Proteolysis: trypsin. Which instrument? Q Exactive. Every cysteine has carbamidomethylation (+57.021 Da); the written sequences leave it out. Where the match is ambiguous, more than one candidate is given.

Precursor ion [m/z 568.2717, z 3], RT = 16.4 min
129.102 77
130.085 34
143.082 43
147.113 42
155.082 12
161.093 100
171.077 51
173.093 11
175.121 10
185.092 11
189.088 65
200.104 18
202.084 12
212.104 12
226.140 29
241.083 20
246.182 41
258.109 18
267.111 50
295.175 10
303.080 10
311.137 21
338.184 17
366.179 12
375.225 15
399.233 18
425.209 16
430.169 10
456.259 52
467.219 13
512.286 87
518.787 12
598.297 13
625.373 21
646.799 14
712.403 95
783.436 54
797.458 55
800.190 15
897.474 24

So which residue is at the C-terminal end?
Residue: lysine (K).

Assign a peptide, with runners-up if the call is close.
TSTSNSNNNASLHEVK (confidence 99%)

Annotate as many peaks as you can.
| m/z | ion |
|---|---|
| 129.102 | y1-H2O |
| 130.085 | y1-NH3 |
| 147.113 | y1 |
| 161.093 | a2 |
| 171.077 | b2-H2O |
| 189.088 | b2 |
| 202.084 | internal SN |
| 246.182 | y2 |
| 267.111 | internal HE |
| 338.184 | internal SLH |
| 366.179 | internal HEV |
| 375.225 | y3 |
| 430.169 | internal NSNN |
| 512.286 | y4 |
| 598.297 | y11-NH3 2+ |
| 625.373 | y5 |
| 712.403 | y6 |
| 783.436 | y7 |
| 897.474 | y8 |

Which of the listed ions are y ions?
y1, y2, y3, y4, y5, y6, y7 and y8.

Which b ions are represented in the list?
b2.

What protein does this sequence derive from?
Girdin (Ccdc88a, Q5SNZ0), residues 1594 to 1609 (other genes whose proteins hold it: 1).